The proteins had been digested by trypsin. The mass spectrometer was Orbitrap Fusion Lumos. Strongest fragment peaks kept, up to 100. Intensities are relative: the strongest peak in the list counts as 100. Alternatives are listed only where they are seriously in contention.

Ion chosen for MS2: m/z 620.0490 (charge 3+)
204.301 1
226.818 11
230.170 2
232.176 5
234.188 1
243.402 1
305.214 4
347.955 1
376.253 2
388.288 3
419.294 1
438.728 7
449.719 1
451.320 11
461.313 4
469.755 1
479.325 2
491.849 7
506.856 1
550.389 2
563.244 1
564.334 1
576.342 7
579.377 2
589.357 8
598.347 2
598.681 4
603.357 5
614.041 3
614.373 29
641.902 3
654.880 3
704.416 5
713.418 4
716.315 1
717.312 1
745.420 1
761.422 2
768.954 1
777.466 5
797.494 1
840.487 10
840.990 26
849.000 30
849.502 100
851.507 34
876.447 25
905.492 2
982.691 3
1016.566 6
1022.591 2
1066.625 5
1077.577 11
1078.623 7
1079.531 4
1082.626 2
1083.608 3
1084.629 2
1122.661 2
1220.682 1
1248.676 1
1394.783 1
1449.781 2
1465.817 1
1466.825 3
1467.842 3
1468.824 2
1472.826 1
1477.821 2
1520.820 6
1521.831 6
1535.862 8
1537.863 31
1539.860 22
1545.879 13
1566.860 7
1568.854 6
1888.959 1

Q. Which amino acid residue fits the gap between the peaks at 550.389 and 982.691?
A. With a residue mass of 432.302, lysine (K) with a TMTpro tag matches the gap of 432.302.

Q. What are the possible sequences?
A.
1) (+304.21)-RDANDK(+304.21)VK(+304.21) (0.99)

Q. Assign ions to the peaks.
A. 305.214: tag ion, 438.728: b5^2+, 451.320: y1, 461.313: b1, 491.849: y3^2+, 550.389: y2, 576.342: b2, 614.041: precursor-H2O^3+, 614.373: precursor-NH3^3+, 641.902: y6^2+, 654.880: b6^2+, 704.416: b7^2+, 761.422: b4, 876.447: b5, 982.691: y3

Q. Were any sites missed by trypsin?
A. 2 skipped, after R1 and K6.

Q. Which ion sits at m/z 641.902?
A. That's y6^2+ at m/z 641.902, in other words the last 6 residues (ANDKVK), charge 2+.